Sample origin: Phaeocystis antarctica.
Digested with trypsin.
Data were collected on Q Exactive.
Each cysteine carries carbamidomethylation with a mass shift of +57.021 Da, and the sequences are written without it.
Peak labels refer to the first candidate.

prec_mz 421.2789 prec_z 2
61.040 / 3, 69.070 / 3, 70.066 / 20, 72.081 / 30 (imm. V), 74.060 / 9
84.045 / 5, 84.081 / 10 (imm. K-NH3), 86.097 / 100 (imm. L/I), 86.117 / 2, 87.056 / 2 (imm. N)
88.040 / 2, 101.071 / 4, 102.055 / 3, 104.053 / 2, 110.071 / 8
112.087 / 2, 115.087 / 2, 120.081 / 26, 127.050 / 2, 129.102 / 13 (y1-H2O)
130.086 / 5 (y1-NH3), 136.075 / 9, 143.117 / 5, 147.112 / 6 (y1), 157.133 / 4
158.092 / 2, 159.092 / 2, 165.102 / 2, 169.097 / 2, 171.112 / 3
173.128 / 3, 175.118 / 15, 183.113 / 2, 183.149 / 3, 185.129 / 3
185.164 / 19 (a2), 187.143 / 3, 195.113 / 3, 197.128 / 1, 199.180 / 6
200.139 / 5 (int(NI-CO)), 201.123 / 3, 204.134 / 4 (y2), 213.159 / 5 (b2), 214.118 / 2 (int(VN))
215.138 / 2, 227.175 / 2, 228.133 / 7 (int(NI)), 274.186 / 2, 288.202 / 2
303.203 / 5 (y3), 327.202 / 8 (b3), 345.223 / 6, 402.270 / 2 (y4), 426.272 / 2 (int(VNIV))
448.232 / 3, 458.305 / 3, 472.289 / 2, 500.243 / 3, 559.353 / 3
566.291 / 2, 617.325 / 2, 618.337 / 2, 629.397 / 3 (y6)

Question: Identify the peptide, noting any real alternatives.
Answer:
- IVNIVVGK: 0.99

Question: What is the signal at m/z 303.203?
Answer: m/z 303.203 = y3; the last 3 residues (VGK), charge 1+.

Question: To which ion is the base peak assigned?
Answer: mz=86.097; ion=imm. L/I; description=the immonium ion of leucine or isoleucine